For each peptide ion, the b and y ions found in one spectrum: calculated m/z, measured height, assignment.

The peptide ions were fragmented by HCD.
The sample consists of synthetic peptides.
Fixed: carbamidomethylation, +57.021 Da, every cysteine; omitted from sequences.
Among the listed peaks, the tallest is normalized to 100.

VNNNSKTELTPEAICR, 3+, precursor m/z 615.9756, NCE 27
175.119 1 y1
214.119 7 b2
328.162 1 b3
335.150 1 y2
373.187 97 y6++
423.711 8 y7++
442.204 1 b4
444.215 2 b8++
448.234 5 y3
500.757 4 b9++
519.271 19 y4
529.237 1 b5
551.280 8 b10++
648.313 13 y5
702.861 1 y12++
745.366 100 y6
756.389 1 b14++
758.379 1 b7
759.883 1 y13++
816.904 16 y14++
846.414 10 y7
873.926 11 y15++
887.422 8 b8
959.498 3 y8
1000.506 11 b9
1101.553 12 b10
1189.588 1 y10

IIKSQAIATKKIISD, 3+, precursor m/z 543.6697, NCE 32
134.045 8 y1
221.077 24 y2
227.175 17 b2
321.203 4 b6++
334.161 4 y3
355.270 2 b3
377.745 1 b7++
402.745 3 y7++
438.263 5 y8++
442.302 2 b4
447.245 1 y4
494.806 3 y9++
527.835 2 b10++
530.324 3 y10++
575.340 6 y5
591.882 31 b11++
594.353 4 y11++
637.869 36 y12++
641.398 20 b6
648.424 11 b12++
701.917 100 y13++
703.435 5 y6
704.966 6 b13++
748.482 1 b14++
754.482 3 b7
758.459 25 y14++
804.483 9 y7
825.519 2 b8
875.520 15 y8
926.567 2 b9
988.604 3 y9
1054.662 3 b10
1059.641 3 y10
1182.757 1 b11
1187.699 1 y11
1274.731 3 y12

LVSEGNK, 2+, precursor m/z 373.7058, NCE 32
147.113 16 y1
213.160 16 b2
261.156 15 y2
318.177 44 y3
447.220 11 y4
534.252 100 y5
633.320 23 y6

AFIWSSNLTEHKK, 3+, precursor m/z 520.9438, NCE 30
147.113 7 y1
219.113 51 b2
275.208 5 y2
332.197 7 b3
378.224 1 y6++
412.267 7 y3
435.246 2 y7++
478.762 9 y8++
518.276 2 b4
522.278 45 y9++
541.309 4 y4
615.317 100 y10++
642.357 13 y5
671.859 56 y11++
745.394 4 y12++
755.441 5 y6
869.484 7 y7
956.516 15 y8
1043.548 36 y9
1229.627 3 y10

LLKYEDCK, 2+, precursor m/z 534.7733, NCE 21
147.113 6 y1
227.175 17 b2
307.143 100 y2
355.270 5 b3
421.689 61 y6++
478.231 16 y7++
518.334 5 b4
551.213 9 y4
647.376 3 b5
714.276 38 y5
762.403 65 b6
842.371 36 y6
922.434 2 b7
955.455 4 y7

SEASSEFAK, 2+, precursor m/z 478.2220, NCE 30
147.113 6 y1
217.082 73 b2
218.150 9 y2
288.119 8 b3
334.666 2 y6++
365.218 13 y3
370.185 1 y7++
375.151 4 b4
494.261 4 y4
581.293 13 y5
668.325 35 y6
739.362 100 y7
868.405 3 y8

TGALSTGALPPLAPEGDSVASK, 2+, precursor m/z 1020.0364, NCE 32
147.113 3 y1
159.076 3 b2
230.114 13 b3
234.145 2 y2
305.182 3 y3
343.198 6 b4
404.250 1 y4
430.230 5 b5
491.282 4 y5
531.277 2 b6
585.804 1 y12++
588.299 2 b7
606.309 2 y6
634.330 10 y13++
659.336 11 b8
663.331 5 y7
772.420 5 b9
889.426 30 y9
960.463 10 y10
1073.547 3 y11
1150.647 1 b13
1170.600 10 y12
1267.653 100 y13
1380.737 5 y14
1451.774 1 y15
1508.796 2 y16
1609.843 1 y17
1696.875 1 y18

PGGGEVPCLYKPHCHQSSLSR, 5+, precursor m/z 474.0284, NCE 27
155.081 6 b2
175.119 4 y1
212.103 5 b3
262.151 4 y2
269.124 10 b4
371.174 5 y9+++
375.235 5 y3
398.167 78 b5
407.712 3 y7++
446.223 4 y11+++
462.267 10 y4
487.727 6 y8++
497.235 23 b6
500.577 3 y12+++
538.272 17 y13+++
549.299 14 y5
591.615 42 y14+++
604.783 22 y10++
623.966 100 y15+++
668.831 7 y11++
677.358 7 y6
750.362 15 y12++
806.904 16 y13++
814.417 3 y7
886.920 9 y14++
974.447 3 y8
1208.559 3 y10